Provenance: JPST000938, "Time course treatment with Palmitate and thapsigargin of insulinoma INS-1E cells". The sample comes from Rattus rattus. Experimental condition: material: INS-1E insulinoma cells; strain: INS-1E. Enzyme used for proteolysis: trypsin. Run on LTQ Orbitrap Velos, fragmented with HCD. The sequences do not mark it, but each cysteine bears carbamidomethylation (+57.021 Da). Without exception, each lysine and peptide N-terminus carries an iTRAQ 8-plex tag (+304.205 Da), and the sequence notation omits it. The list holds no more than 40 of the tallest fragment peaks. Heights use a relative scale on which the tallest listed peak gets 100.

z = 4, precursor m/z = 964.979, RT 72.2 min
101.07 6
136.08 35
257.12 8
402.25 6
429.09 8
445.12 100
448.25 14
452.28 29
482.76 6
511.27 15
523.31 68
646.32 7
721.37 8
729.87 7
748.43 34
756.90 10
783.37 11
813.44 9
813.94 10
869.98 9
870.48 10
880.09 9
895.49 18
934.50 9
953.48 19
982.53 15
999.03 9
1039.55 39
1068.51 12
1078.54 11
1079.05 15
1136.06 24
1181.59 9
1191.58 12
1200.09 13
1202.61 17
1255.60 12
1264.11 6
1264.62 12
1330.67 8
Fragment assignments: 402.25 (y(3)+) | 646.32 (y(5)+) | 783.37 (y(6)+) | 953.48 (y(8)+) | 1068.51 (y(9)+) | 1181.59 (y(10)+) | 721.37 (y(12)++) | 756.90 (y(13)++) | 813.44 (y(14)++) | 869.98 (y(15)++) | 934.50 (y(16)++) | 1078.54 (y(18)++) | 1136.06 (y(19)++) | 1200.09 (y(20)++) | 1264.11 (y(21)++) | 452.28 (b(1)+) | 523.31 (b(2)+) | 748.43 (b(4)+) | 895.49 (b(5)+) | 982.53 (b(6)+) | 1039.55 (b(7)+) | 1202.61 (b(8)+) | 1330.67 (b(9)+) | 1191.58 (y(20)-NH3++) | 1255.60 (y(21)-NH3++) | 257.12 (QQ internal) | 101.07 (imm(Q)) | 136.08 (imm(Y)) | 813.94 (y(14)++ iso1) | 870.48 (y(15)++ iso1) | 1079.05 (y(18)++ iso1) | 1264.62 (y(21)++ iso1)
Match: FAPQFSGYQQQDCQELLAFLLDGLHEDLNR (very high, 99%)
Modified residues: only the fixed ones | Molecular formula: C165[13C]7H258N45[15N]O53S | Theoretical neutral mass: 3855.8833 Da | Cleavages seen: 22 of 29 | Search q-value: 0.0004 | Protein match: Ubiquitin carboxyl-terminal hydrolase 15 (Usp15, Q9R085) | Position in protein: 340-369 | Neutral mass: 3855.887 Da | Order not fixed by the main ion series: P3-Q4, C13-Q14, F19-L20, G23-L24, E26-D27, L28-R30